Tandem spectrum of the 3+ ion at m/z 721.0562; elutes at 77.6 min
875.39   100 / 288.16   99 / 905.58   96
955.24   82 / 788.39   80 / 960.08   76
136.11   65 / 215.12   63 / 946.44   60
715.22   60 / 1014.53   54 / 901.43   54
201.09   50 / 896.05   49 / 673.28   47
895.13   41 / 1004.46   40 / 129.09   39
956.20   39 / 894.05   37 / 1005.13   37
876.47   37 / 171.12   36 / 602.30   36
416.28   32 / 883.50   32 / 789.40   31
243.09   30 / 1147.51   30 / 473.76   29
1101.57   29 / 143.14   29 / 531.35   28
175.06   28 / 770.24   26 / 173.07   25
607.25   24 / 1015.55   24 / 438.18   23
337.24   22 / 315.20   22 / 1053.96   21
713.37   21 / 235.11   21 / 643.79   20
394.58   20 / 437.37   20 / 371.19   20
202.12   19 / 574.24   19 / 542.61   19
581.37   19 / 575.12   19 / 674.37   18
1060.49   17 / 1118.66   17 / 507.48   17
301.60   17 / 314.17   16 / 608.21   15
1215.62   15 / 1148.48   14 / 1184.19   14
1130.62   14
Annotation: 175.06 y1 +R, 288.16 y2 +L, 416.28 y3 +K, 531.35 y4 +D, 602.30 y5 +A, 301.60 y5 2+, 673.28 y6 +A, 337.24 y6 2+, 875.39 y8 +SD, 438.18 y8 2+, 946.44 y9 +A, 473.76 y9 2+, 1060.49 y10 +N, 1147.51 y11 +S, 574.24 y11 2+, 960.08 y17 2+, 243.09 b2 +EI, 901.43 b7, 1014.53 b8 +I, 1101.57 b9 +S, 1215.62 b10 +N, 643.79 b11 2+ +A, 215.12 a2, 394.58 b6 2+ or y7 2+, 788.39 y7 or b6, 715.22 parent-H2O 3+, 674.37 y6 M+1, 876.47 y8 M+1, 1015.55 b8 M+1, 1148.48 y11 M+1
Best hit: EIFLRELISNASDAADKLR, 99%
Elemental formula: C94H157N27O31 | Intensity explained: 52% | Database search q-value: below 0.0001

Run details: The protein sample was treated with trypsin for digestion. Precursors were fragmented using HCD; instrument: Orbitrap Fusion. Low-resolution MS/MS; allow 0.5 m/z on fragment masses.